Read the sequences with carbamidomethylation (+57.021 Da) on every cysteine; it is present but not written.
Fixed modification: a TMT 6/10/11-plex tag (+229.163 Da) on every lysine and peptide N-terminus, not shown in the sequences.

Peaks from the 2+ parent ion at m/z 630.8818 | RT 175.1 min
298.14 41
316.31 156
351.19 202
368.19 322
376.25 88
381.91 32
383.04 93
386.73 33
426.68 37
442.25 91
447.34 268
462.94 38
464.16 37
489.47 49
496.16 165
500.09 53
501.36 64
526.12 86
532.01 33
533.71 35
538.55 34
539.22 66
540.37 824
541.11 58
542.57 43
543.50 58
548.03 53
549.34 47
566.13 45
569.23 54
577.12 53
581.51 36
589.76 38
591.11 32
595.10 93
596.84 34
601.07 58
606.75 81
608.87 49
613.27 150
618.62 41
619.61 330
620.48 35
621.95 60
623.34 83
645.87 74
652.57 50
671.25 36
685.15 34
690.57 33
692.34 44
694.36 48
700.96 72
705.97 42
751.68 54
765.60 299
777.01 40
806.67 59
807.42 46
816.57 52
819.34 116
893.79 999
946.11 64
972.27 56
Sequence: IVPIIQWY
Confidence: confident
Modifications: only the fixed ones | Chemical formula: C61[13C]4H98N11[15N]O13 | Theoretical neutral mass: 1259.7481 Da | Intensity explained: 31% | Backbone bonds with an ion: 4 of 7 | From protein: Uncharacterized protein (PAPYR_5158, A0ABQ8UI33) | Protein positions: 99-106 | Organism: Paratrimastix pyriformis | Peptide ends: one end was not made by the enzyme | Order not shown by the fragments: I1-V2, W7-Y8
Matched peaks: [(368.19, "y_2"), (442.25, "b_2"), (496.16, "y_3"), (539.22, "b_3"), (765.60, "b_5"), (819.34, "y_6"), (893.79, "b_6")]

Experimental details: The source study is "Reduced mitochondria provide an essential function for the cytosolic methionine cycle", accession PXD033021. Material from Paratrimastix pyriformis was analysed. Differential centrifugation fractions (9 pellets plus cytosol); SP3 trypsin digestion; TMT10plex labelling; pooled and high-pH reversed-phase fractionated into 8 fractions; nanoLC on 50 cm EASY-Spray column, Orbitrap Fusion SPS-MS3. Recorded for this sample: material: cells; tmt channels: differential centrifugation subcellular fractions (LOPIT). Cleaved with trypsin. Fragmentation: CID; instrument: Orbitrap Fusion. MS2 resolution: low (0.5 m/z tolerance).